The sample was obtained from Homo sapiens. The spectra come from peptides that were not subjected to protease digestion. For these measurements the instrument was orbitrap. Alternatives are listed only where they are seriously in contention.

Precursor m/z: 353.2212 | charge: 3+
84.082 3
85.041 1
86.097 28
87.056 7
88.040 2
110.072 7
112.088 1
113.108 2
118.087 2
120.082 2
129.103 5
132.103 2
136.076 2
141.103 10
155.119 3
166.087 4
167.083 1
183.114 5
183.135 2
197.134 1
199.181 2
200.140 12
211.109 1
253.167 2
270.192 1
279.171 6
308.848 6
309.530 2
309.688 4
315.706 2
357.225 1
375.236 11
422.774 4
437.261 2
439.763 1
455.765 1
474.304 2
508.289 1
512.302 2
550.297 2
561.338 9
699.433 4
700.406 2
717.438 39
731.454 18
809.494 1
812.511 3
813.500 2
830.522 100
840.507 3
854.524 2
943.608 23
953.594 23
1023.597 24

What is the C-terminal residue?
It is valine (V).

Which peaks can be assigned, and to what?
| m/z | ion |
|---|---|
| 830.522 | y7 |
| 717.438 | y6 |
| 86.097 | imm(L/I) |
| 943.608 | y8 |
| 200.140 | a2 |
| 375.236 | y3 |
| 561.338 | y5 |
| 87.056 | a1 |
| 699.433 | y6-18 |
| 812.511 | y7-18 |
| 118.087 | y1 |
| 813.500 | y7-17 |
| 474.304 | y4 |
| 700.406 | y6-17 |
| 270.192 | internal-IR |
| 357.225 | y3-18 |
| 211.109 | b2-17 |
| 112.088 | imm(R-17) |

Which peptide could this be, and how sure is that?
NLIRSVRTV 0.99

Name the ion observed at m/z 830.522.
m/z: 830.522 | Ion: y7 | Description: the last 7 residues (IRSVRTV), charge 1+

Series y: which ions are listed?
y1, y3, y4, y5, y6, y7 and y8.

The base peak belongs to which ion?
The peak at m/z 830.522 is the ion y7, which here means the last 7 residues (IRSVRTV), charge 1+.